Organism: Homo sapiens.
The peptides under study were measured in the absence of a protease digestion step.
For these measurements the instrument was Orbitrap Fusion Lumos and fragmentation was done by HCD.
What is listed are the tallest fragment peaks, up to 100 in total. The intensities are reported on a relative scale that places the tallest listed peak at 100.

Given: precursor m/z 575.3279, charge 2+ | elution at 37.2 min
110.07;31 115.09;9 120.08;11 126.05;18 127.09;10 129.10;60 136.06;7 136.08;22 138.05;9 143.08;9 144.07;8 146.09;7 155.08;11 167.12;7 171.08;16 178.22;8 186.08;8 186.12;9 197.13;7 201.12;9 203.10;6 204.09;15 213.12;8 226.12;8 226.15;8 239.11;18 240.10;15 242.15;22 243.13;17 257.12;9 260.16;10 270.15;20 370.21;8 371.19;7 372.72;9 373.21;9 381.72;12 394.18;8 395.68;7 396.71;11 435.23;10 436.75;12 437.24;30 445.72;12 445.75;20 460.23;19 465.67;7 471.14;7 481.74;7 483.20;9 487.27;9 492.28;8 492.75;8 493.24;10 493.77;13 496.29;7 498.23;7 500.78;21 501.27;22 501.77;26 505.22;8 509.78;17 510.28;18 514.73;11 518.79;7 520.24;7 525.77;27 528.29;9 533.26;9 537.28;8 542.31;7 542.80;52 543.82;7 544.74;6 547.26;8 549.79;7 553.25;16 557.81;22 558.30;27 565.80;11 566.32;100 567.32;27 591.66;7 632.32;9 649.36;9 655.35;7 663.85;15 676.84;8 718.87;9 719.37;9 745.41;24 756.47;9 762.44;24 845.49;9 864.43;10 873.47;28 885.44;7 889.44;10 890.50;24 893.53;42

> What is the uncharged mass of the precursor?
Take the m/z, subtract 1.00728, multiply what remains by 2, and you get 1148.641 Da.

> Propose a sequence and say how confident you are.
QQHRVLQQL
Certainty: high

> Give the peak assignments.
imm H (110.07); b_2-H2O+ (239.11); b_2-NH3+ (240.10); y_2-H2O+ (242.15); y_2-NH3+ (243.13); b_2+ (257.12); y_2+ (260.16); y_3-H2O+ (370.21); y_3-NH3+ (371.19); b_6-H2O++ (372.72); b_6-NH3++ (373.21); b_6++ (381.72); b_3+ (394.18); b_7-H2O++ (436.75); b_7-NH3++ (437.24); b_7++ (445.75); b_8-H2O++ (500.78); b_8-NH3++ (501.27); b_8++ (509.78); b_4-NH3+ (533.26); precursor-H2O++ (566.32); b_5-NH3+ (632.32); b_5+ (649.36); b_6-NH3+ (745.41); y_6+ (756.47); b_6+ (762.44); b_7-NH3+ (873.47); b_7+ (890.50); y_7+ (893.53)

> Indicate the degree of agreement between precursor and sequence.
The calculated m/z comes out at 575.3280, for an error of -0.2 ppm.

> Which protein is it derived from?
BMP-2-inducible protein kinase (BMP2K, Q9NSY1), residues 433 to 441.

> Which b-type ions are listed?
b2, b3, b5, b6, b7 and b8.

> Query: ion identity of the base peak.
m/z 566.32 is assigned as precursor-H2O++, that is, the whole peptide after loss of water.